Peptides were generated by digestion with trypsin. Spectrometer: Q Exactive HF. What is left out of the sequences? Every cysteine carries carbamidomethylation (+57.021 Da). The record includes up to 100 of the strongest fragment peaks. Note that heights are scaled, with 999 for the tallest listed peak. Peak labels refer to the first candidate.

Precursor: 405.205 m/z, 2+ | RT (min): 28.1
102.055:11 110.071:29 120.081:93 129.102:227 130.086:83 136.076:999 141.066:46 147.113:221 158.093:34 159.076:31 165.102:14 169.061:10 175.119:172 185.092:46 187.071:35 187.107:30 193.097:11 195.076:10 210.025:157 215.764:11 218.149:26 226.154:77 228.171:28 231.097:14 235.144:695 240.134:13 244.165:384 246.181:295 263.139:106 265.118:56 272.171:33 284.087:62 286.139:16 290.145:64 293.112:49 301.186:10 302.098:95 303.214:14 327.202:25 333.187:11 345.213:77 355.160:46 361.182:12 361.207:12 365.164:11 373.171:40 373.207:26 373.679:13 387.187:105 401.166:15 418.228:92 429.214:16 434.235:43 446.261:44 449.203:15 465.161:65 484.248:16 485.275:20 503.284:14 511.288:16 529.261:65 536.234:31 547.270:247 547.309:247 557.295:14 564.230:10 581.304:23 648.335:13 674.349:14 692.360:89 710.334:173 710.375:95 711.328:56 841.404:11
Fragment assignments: 147.113 is y(1) | 246.181 is y(2) | 361.207 is y(3) | 418.228 is y(4) | 547.270 is y(5) | 710.334 is y(6) | 263.139 is b(2) | 449.203 is b(4) | 564.230 is b(5) | 129.102 is y(1)-18 | 130.086 is y(1)-17 | 228.171 is y(2)-18 | 529.261 is y(5)-18 | 235.144 is a(2) | 536.234 is a(5) | 159.076 is int. EG-28 | 169.061 is int. EG-18 | 187.071 is int. EG | 265.118 is int. YE-28 | 284.087 is int. EGD-18 | 293.112 is int. YE | 302.098 is int. EGD | 401.166 is int. EGDV | 465.161 is int. YEGD | 102.055 is imm E | 136.076 is imm Y
Possible identities:
1) VYEGDVK (0.99)
PTMs: none
Elemental formula: C36H56N8O13
Calculated monoisotopic mass: 808.3967 Da
Bond coverage: 6 of 6
Order not shown by the fragments: none